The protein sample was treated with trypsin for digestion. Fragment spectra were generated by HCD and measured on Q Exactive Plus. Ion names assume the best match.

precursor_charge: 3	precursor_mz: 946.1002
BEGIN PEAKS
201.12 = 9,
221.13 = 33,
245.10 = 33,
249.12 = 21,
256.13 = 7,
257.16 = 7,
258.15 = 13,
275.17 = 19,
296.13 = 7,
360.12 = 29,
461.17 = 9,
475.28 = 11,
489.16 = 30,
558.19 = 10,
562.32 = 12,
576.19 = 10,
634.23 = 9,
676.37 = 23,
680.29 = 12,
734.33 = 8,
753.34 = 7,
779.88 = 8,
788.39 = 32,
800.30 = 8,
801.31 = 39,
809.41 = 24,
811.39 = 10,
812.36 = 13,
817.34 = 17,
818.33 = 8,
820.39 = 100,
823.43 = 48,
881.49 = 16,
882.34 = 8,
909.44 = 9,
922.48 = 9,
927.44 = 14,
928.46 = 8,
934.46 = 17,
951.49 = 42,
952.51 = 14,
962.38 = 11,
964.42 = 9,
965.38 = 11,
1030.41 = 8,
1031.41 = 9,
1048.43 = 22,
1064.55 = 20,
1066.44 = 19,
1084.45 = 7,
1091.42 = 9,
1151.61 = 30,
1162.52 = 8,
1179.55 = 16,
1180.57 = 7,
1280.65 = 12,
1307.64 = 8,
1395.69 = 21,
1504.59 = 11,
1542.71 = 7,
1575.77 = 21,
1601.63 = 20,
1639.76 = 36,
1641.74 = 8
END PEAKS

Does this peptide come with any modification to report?
Yes, the peptide is modified: oxidation on M13.

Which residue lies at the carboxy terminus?
Lysine, symbol K.

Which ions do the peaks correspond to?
[(201.12, "SL internal"), (221.13, "a2"), (245.10, "PM(+15.99) internal"), (249.12, "b2"), (257.16, "y2-H2O"), (258.15, "y2-NH3"), (275.17, "y2"), (360.12, "PM(+15.99)D internal"), (475.28, "y4"), (489.16, "PM(+15.99)DE internal"), (562.32, "y5"), (676.37, "y6"), (680.29, "b6"), (788.39, "y14-CH4SO 2+"), (811.39, "y14-H2O 2+"), (820.39, "y14 2+"), (823.43, "y7"), (882.34, "b8"), (927.44, "y16 2+"), (934.46, "y8-NH3"), (951.49, "y8"), (965.38, "b9-H2O"), (1064.55, "y9"), (1066.44, "b10-H2O"), (1084.45, "b10"), (1151.61, "y10"), (1280.65, "y11"), (1395.69, "y12"), (1542.71, "y13"), (1575.77, "y14-CH4SO"), (1639.76, "y14")]

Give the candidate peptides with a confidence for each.
1) TFTTNDSDTTIPM(+15.99)DESLQFNSSLQK (99%)

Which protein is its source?
Golgi SNAP receptor complex member 2 (GOSR2, O14653), residues 108 to 132.

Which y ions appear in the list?
y2, y4, y5, y6, y7, y8, y9, y10, y11, y12, y13, y14 and y16.